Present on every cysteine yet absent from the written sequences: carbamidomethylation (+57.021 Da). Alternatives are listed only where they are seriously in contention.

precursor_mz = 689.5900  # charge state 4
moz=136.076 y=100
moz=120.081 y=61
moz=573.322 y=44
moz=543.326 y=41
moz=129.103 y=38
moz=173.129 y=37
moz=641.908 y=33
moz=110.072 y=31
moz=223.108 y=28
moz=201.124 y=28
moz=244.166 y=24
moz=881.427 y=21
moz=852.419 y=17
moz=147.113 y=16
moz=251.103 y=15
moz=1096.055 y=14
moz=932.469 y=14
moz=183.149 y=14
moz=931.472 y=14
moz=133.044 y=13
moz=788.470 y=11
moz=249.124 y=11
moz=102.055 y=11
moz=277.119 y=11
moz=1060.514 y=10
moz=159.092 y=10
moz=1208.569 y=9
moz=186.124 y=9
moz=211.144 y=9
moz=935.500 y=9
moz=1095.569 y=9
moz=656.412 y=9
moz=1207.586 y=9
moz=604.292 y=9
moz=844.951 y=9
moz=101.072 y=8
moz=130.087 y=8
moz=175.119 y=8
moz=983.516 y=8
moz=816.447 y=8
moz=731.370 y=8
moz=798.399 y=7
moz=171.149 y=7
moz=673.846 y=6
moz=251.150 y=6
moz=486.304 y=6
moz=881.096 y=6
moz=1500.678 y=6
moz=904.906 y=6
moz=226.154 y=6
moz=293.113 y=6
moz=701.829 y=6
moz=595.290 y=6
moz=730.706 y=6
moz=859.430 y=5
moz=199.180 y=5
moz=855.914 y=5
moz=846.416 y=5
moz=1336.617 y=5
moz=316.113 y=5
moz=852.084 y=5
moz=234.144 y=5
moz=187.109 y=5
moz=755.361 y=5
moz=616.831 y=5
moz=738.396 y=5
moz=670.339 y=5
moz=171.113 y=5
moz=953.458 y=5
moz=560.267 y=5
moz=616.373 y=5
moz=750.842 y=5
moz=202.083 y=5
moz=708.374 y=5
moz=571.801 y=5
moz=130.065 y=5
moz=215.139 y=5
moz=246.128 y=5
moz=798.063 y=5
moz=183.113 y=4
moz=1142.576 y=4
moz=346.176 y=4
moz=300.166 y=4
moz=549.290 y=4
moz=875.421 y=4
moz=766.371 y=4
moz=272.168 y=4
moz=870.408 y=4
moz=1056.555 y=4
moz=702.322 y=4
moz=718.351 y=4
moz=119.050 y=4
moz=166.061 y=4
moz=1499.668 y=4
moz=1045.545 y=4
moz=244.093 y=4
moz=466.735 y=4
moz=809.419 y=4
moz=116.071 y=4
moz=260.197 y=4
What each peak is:
147.113: y1 +K
244.166: y2 +P
486.304: y5 +GGK
543.326: y6 +G
272.168: y6^2
656.412: y7 +L
816.447: y8 +C
931.472: y9 +D
1060.514: y10 +E
1207.586: y11 +F
604.292: y11^2
1336.617: y12 +E
1499.668: y13 +Y
1096.055: y19^2
798.063: y21^3 +SN
852.419: y22^3 +Y
881.427: y23^3 +S
201.124: b2 +IS
870.408: b23^3
129.103: y1-H2O
130.087: y1-NH3
226.154: y2-H2O
595.290: y11-H2O^2
846.416: y15-H2O^2
183.113: b2-H2O
346.176: b3-H2O
766.371: b13-NH3^2
173.129: a2
171.113: internal LG
183.149: internal PL-CO
186.124: internal GK
202.083: internal SN
211.144: internal PL
223.108: internal SY-CO
249.124: internal EF-CO
251.103: internal SY
277.119: internal EF
293.113: internal YE
300.166: internal GGGK
102.055: imm. E
120.081: imm. F
133.044: imm. C(cam)
136.076: imm. Y
798.399: y21^3+i
932.469: y9+i
1500.678: y13+i
Peptide candidates:
#1 ISYSNPVRQ[Deamidated]PLYEFEDCLGGGKPK	55%
#2 ISYSNPVRQPLYEFEDCLGGGKPK picked at isotope +1	30%
#3 ISYSN[Deamidated]PVRQPLYEFEDCLGGGKPK	10%
Organism: Homo sapiens; Neutral mass: 2754.331 Da

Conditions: Biological source: Homo sapiens. Sample details: material: cells; extract: HLA class I bound peptides (immunoprecipitation); fraction: SCX fraction 3. The method of fragmentation was HCD.